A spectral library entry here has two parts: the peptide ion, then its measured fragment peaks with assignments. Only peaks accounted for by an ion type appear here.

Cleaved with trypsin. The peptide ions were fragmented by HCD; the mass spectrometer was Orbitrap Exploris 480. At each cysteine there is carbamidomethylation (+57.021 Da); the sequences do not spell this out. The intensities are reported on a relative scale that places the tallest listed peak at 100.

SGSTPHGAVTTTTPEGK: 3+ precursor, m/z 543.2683
129.1022 10% (y1-H2O)
130.0864 12% (y1-NH3)
145.0611 41% (b2)
147.1132 6% (y1)
175.1078 15% (internal TT-CO)
185.0922 11% (internal TT-H2O)
186.1244 4% (y2-H2O)
199.1076 10% (internal TP)
203.1029 9% (internal TT)
204.1343 37% (y2)
207.1242 5% (internal PH-CO)
214.0825 8% (b3-H2O)
215.6198 6% (y4++)
227.1018 13% (internal PE)
232.0939 9% (b3)
235.1188 15% (internal PH)
284.1250 9% (b6++)
286.1424 4% (internal STP)
315.1305 7% (b4-H2O)
315.1693 4% (y3-H2O)
333.1794 7% (y3)
336.1690 5% (internal TPH)
339.1538 8% (b8-H2O++)
363.1792 5% (internal PHGA)
365.1929 3% (internal HGAV)
388.6901 3% (b9-H2O++)
412.2213 9% (y4-H2O)
430.2295 100% (y4)
439.2145 5% (b10-H2O++)
448.2242 3% (b10++)
462.2462 7% (internal PHGAV)
513.2643 7% (y5-H2O)
531.2768 33% (y5)
567.2524 3% (b6)
599.8080 12% (y12++)
614.3078 3% (y6-H2O)
624.2709 4% (b7)
632.3243 34% (y6)
639.3319 7% (y13-H2O++)
648.3359 18% (y13++)
667.3173 4% (a8)
677.3032 7% (b8-H2O)
695.3116 25% (b8)
715.3583 3% (y7-H2O)
733.3713 34% (y7)
742.3760 7% (y15++)
766.3882 4% (a9)
770.8872 8% (y16++)
776.3654 4% (b9-H2O)
794.3793 30% (b9)
834.4169 19% (y8)
877.4158 14% (b10-H2O)
895.4329 6% (b10)
933.4837 5% (y9)
978.4584 5% (b11-H2O)
1061.5417 15% (y11)
Est. probability: 99%

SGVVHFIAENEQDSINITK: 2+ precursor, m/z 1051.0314
129.1022 15% (y1-H2O)
130.0865 8% (y1-NH3)
147.1130 20% (y1)
200.1393 7% (internal IN-CO)
209.1395 6% (internal VH-CO)
228.1340 13% (internal IN)
230.1494 11% (y2-H2O)
237.1345 15% (internal VH)
244.0939 6% (internal EN)
244.1288 49% (b3)
248.1604 55% (y2)
257.1388 10% (internal HF-CO)
285.1341 25% (internal HF)
329.1814 6% (internal NIT)
343.1968 11% (b4)
361.2438 15% (y3)
384.2022 13% (internal VHF)
398.2177 11% (internal HFI)
452.2617 42% (a5)
458.2610 9% (y4-NH3)
462.2469 7% (b5-H2O)
469.2552 6% (internal HFIA)
475.2874 47% (y4)
480.2563 83% (b5)
588.3730 11% (y5)
599.3289 32% (a6)
627.3251 100% (b6)
675.4042 31% (y6)
713.8337 9% (b13++)
740.4124 54% (b7)
748.3439 14% (b14-H2O++)
757.3571 10% (b14++)
790.4363 12% (y7)
811.4465 31% (b8)
871.4241 13% (y15-NH3++)
879.9373 25% (y15++)
880.4384 34% (y15++ M+1)
918.4908 12% (y8)
927.4540 6% (b17++)
940.4875 30% (b9)
1042.0167 5% (p-H2O++)
1042.5261 14% (p-NH3++)
1047.5342 8% (y9)
1054.5312 13% (b10)
1161.5754 21% (y10)
1183.5704 20% (b11)
1290.6147 24% (y11)
1311.6276 11% (b12)
1344.6149 9% (y12-NH3)
1361.6544 64% (y12)
1426.6652 17% (b13)
1457.7235 7% (y13-NH3)
1474.7410 60% (y13)
1495.6937 11% (b14-H2O)
1496.6881 12% (b14-H2O M+1)
1513.6898 12% (b14)
1604.7931 6% (y14-NH3)
1608.7727 7% (b15-H2O)
1609.7535 9% (b15-NH3)
1621.8158 48% (y14)
1626.7734 10% (b15)
1740.8292 14% (b16)
1741.8184 20% (b16 M+1)
1758.8849 19% (y15)
Est. probability: 99%

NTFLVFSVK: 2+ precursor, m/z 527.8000
120.0807 98% (Imm-F)
129.1020 26% (y1-H2O)
130.0862 22% (y1-NH3)
147.1130 41% (y1)
185.1649 7% (internal LV-CO)
188.1029 100% (a2)
198.0874 27% (b2-H2O)
199.0713 7% (b2-NH3)
213.1601 14% (internal LV)
216.0975 59% (b2)
217.0981 5% (internal FS-H2O)
219.1488 4% (internal VF-CO)
221.1285 33% (internal TF-CO)
231.1104 15% (internal TF-H2O)
233.1644 16% (internal FL-CO)
235.1085 5% (internal FS)
246.1809 25% (y2)
247.1455 7% (internal VF)
249.1221 6% (internal TF)
261.1594 27% (internal FL)
315.2061 6% (y3-H2O)
316.1651 19% (internal VFS-H2O)
333.2128 47% (y3)
334.1759 11% (internal VFS)
335.1724 3% (a3)
345.1532 16% (b3-H2O)
360.2283 24% (internal FLV)
363.1648 14% (b3)
447.2610 10% (internal LVFS)
462.2733 10% (y4-H2O)
480.2812 68% (y4)
519.2845 4% (p-NH3++)
557.3029 4% (b5-H2O)
579.3490 81% (y5)
692.4333 99% (y6)
839.5024 78% (y7)
940.5425 6% (y8)
Est. probability: 99%

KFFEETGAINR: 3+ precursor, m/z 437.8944
120.0807 36% (Imm-F)
158.0927 15% (y1-NH3)
175.1190 87% (y1)
212.1025 19% (internal TGA-H2O)
230.1137 8% (internal TGA)
272.1353 23% (y2-NH3)
276.1705 6% (b2)
289.1617 54% (y2)
385.2209 6% (y3-NH3)
402.2457 76% (y3)
405.2257 6% (b3-H2O)
406.1576 5% (internal FEE)
423.2392 11% (b3)
473.2829 44% (y4)
530.3075 100% (y5)
552.2805 21% (b4)
631.3530 24% (y6)
653.3267 8% (a5)
663.3121 7% (b5-H2O)
681.3231 17% (b5)
742.3793 5% (y7-H2O)
839.3896 7% (b7)
871.4218 6% (y8-H2O)
Est. probability: 99%

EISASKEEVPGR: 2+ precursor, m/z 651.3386
131.0808 6% (internal SA-CO)
158.0925 3% (y1-NH3)
159.0761 11% (internal SA)
175.1192 23% (y1)
197.1282 14% (internal VP)
201.1230 11% (internal IS)
215.1390 100% (a2)
216.1347 23% (internal SK)
225.1235 10% (b2-H2O)
229.1177 12% (internal EV)
232.1408 3% (y2)
243.1338 29% (b2)
246.1084 6% (internal SAS)
254.1494 4% (internal VPG)
269.1629 4% (internal ASK-H2O)
287.1710 3% (internal ASK)
312.1585 31% (b3-H2O)
329.1931 70% (y3)
330.1653 11% (b3)
383.1952 12% (b4-H2O)
401.2015 3% (b4)
407.7249 13% (y7++)
428.2616 27% (y4)
442.2321 7% (y8-H2O++)
451.2419 21% (y8++)
470.2265 6% (b5-H2O)
486.2579 4% (internal KEEV)
486.7610 16% (y9++)
488.2353 3% (b5)
521.2662 14% (y10-H2O++)
527.2565 3% (b10-NH3++)
530.2753 78% (y10++)
539.2924 4% (y5-H2O)
555.2811 4% (b11-H2O++)
557.3036 36% (y5)
586.8161 24% (y11++)
616.3279 3% (b6)
642.3318 83% (p-H2O++)
668.3376 5% (y6-H2O)
686.3467 81% (y6)
727.3591 8% (b7-H2O)
745.3776 5% (b7)
814.4405 45% (y7)
856.4009 3% (b8-H2O)
874.4196 7% (b8)
883.4631 6% (y8-H2O)
901.4731 70% (y8)
972.5117 31% (y9)
1041.5415 5% (y10-H2O)
1059.5415 94% (y10)
Est. probability: 99%

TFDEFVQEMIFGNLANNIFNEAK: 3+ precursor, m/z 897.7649
120.0807 100% (Imm-F)
129.1021 15% (y1-H2O)
130.0860 8% (y1-NH3)
147.1130 16% (y1)
200.1390 13% (y2-H2O)
201.1227 7% (y2-NH3)
218.1500 16% (y2)
221.1284 64% (a2)
249.1237 19% (b2)
285.1571 10% (internal GNL)
315.1295 7% (internal NEA)
319.1400 17% (internal FGN)
329.1824 10% (y3-H2O)
342.1790 9% (internal NNI)
347.1928 8% (y3)
357.1758 9% (internal VQE)
364.1516 21% (b3)
375.2007 10% (internal FVQ)
389.1488 11% (internal QEM)
391.1601 9% (internal FNE)
392.1451 22% (internal FDE)
432.2256 8% (internal IFGN)
461.2351 26% (y4)
475.1792 9% (b4-H2O)
493.1929 16% (b4)
504.2469 7% (internal EFVQ)
608.3030 46% (y5)
622.2473 10% (b5-H2O)
640.2567 14% (b5)
721.3934 13% (y6)
739.3287 12% (b6)
835.4335 19% (y7)
867.3875 7% (b7)
932.4454 7% (y8-NH3)
949.4742 43% (y8)
978.4216 9% (b8-H2O)
996.4313 32% (b8)
1003.4932 10% (y9-NH3)
1020.5106 60% (y9)
1109.4585 8% (b9-H2O)
1127.4753 17% (b9)
1133.5946 13% (y10)
1247.6340 8% (y11)
1287.6384 10% (y12-NH3)
1304.6530 28% (y12)
1434.7010 8% (y13-NH3)
1451.7336 21% (y13)
Est. probability: 99%